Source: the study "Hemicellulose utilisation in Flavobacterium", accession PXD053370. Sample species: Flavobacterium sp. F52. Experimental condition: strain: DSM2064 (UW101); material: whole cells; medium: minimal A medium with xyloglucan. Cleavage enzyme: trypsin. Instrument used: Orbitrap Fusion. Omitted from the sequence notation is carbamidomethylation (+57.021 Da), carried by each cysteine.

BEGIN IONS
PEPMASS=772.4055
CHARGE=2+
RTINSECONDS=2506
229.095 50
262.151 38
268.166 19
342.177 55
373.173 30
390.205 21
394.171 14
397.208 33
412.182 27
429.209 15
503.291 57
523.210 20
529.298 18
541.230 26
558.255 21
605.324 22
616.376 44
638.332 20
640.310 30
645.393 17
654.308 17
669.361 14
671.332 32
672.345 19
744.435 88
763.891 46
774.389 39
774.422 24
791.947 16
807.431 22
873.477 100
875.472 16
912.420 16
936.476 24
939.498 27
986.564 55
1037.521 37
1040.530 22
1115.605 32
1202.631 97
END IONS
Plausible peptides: {"NNISEIEQLLQSR": "99%"}
PTMs: none; Calculated mass: 1542.8002 Da; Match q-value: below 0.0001
Fragment annotation: {"229.095": "b2", "262.151": "y2", "342.177": "b3", "390.205": "y3", "412.182": "b4-17", "429.209": "b4", "503.291": "y4", "541.230": "b5-17", "558.255": "b5", "616.376": "y5", "654.308": "b6-17", "671.332": "b6", "744.435": "y6", "763.891": "precursor-17^2", "873.477": "y7", "986.564": "y8", "1115.605": "y9", "1202.631": "y10"}